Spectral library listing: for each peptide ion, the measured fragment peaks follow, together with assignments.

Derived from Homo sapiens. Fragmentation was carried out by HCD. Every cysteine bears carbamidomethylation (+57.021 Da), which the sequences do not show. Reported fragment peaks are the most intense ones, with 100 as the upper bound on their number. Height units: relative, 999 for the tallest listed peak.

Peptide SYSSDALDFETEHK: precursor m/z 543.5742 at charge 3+
101.071 38
102.055 180 immonium E
104.053 39
110.071 75 immonium H
112.075 20
119.049 17
120.081 223 immonium F
129.065 44
129.102 222 y1-H2O
130.065 37
130.086 151 y1-NH3
133.043 40
134.993 46
136.076 457 immonium Y
143.117 38
147.076 61 int SS-CO
147.113 250 y1
157.060 39 int SS-H2O
157.133 51 int AL-CO
159.076 50 int DA-CO
159.091 46
160.075 18
169.097 20
169.169 21
175.071 65 int SS
178.086 90
185.128 20 int AL
187.070 41 int DA
187.107 37
197.164 18
199.071 22
199.180 154
201.122 57 int LD-CO
203.066 35 int SD
215.139 22
217.082 36
223.108 999 a2
225.159 18
226.083 17
227.174 45
228.134 17
229.117 33 int LD
240.133 17
243.135 27
244.091 36
245.076 39
249.123 20 y4-NH3^2+
251.103 163 b2
258.144 44
260.197 30
266.160 59 y2-H2O
272.089 64 int SSD-H2O
274.102 62 int SDA
276.154 20
277.118 17 int FE
279.097 19
284.172 102 y2
290.099 132 int SSD
300.153 53 int DAL
310.174 47
333.141 20
339.201 17
343.122 22
361.137 108 int SSDA
411.189 18
429.195 21
446.225 21
456.210 19
468.244 36
472.197 46
509.741 46 y8^2+
514.262 110 y4
545.260 48 y9^2+
548.267 17
561.915 66
577.288 34
579.924 47
610.295 38
621.353 35
625.295 20 y5-H2O
637.304 22
643.303 63 y5
646.290 47 y11^2+
666.294 20
675.818 19
689.810 67 y12^2+
744.381 100
745.375 33
765.390 19
790.373 163 y6
791.362 47
859.404 63
860.475 26
887.384 19 y7-H2O
905.401 229 y7
907.396 17
974.542 20
1018.476 73 y8
1089.505 43 y9
1204.525 21
Chance of being right: 0.99